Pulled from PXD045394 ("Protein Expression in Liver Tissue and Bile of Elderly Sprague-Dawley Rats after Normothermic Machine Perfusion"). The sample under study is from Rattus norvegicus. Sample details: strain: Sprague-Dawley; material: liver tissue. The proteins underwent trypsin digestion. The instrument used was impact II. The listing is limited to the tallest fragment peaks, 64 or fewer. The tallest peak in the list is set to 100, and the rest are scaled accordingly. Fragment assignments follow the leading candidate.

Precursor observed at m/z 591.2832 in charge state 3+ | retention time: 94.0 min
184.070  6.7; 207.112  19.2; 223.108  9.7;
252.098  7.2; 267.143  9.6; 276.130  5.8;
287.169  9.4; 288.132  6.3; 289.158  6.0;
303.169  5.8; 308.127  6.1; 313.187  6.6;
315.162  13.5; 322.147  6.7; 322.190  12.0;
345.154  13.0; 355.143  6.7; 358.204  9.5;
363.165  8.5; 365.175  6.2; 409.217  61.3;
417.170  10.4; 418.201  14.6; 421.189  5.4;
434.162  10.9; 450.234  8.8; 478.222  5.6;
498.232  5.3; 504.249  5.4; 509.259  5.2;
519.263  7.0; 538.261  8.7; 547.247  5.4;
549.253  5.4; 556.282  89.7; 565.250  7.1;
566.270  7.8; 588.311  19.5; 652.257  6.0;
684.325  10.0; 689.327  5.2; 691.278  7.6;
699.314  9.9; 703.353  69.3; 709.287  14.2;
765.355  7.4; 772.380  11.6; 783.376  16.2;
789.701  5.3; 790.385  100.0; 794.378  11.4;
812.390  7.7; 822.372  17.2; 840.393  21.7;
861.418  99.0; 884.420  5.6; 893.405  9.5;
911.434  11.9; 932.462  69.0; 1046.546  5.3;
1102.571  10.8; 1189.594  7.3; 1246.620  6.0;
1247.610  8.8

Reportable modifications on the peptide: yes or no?
None to report.

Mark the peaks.
276.130: b3 | 313.187: internal GLAA | 322.190: y2 | 345.154: b4-H2O | 363.165: b4 | 409.217: y3 | 556.282: y4 | 565.250: b6-H2O | 703.353: y5 | 709.287: b8-H2O | 772.380: y6-H2O | 790.385: y6 | 812.390: a9 | 822.372: b9-H2O | 840.393: b9 | 861.418: y7 | 893.405: b10-H2O | 911.434: b10 | 932.462: y8 | 1102.571: y10 | 1189.594: y11 | 1246.620: y12

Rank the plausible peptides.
{"GAFSYGSGLAASFFSFR": "almost certain"}